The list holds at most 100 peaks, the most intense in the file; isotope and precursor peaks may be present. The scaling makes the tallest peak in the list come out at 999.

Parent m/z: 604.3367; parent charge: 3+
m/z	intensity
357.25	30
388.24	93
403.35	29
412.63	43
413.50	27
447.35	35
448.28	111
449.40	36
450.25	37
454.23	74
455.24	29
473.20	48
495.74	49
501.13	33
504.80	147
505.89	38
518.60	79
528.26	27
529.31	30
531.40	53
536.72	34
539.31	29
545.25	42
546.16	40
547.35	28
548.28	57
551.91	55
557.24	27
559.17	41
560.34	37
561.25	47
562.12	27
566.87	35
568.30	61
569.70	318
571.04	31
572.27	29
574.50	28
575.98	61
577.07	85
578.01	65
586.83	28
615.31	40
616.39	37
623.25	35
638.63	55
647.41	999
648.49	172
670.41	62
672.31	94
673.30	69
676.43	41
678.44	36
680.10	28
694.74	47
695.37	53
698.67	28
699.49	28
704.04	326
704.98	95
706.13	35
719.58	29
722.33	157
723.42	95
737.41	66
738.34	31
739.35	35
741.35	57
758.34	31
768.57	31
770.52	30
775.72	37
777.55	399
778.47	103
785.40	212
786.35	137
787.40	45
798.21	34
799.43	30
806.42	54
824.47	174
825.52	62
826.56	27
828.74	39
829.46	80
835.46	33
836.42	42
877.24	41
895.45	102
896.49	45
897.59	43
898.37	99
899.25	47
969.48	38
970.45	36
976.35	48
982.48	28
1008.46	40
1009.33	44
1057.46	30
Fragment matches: 357.25 y3, 448.28 y8^2, 454.23 y4, 455.24 y4 iso1, 504.80 y9^2, 647.41 y12^2, 672.31 b6-H2O, 704.04 y13^2, 737.41 y6, 738.34 y6 iso1, 777.55 y14^2, 785.40 b7-H2O, 824.47 y7, 825.52 y7 iso1, 895.45 y8, 896.49 y8 iso1, 898.37 b8-H2O, 899.25 b8-H2O iso1
Rank 1: QEFIDGILASK(+8)FPTTK(+8)
How sure: 99%
Other contenders: none close
Modified residues: a heavy SILAC label on K11 and a heavy SILAC label on K16
Chemical formula: C71[13C]12H131N15[15N]4O25
Theoretical neutral mass: 1809.9847 Da
Mass error: +1.9 ppm
Intensity explained: 42%
Bonds covered: 9 of 15
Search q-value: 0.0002
Protein's organism: Homo sapiens
Observed mass: 1809.988 Da

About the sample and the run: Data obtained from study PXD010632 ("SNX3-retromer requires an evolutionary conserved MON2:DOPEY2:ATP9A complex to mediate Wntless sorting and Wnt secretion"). Origin (species): Homo sapiens. Sample conditions: strain: RPE-1; material: cell lysate; extract: GFP nanotrap immunoprecipitation; silac channels: GFP (light), GFP-SNX3 (medium), GFP-SNX12 (heavy). The proteins were cleaved with trypsin. Measured on LTQ Orbitrap Velos (CID). Expect fragment mass errors of up to 0.5 m/z.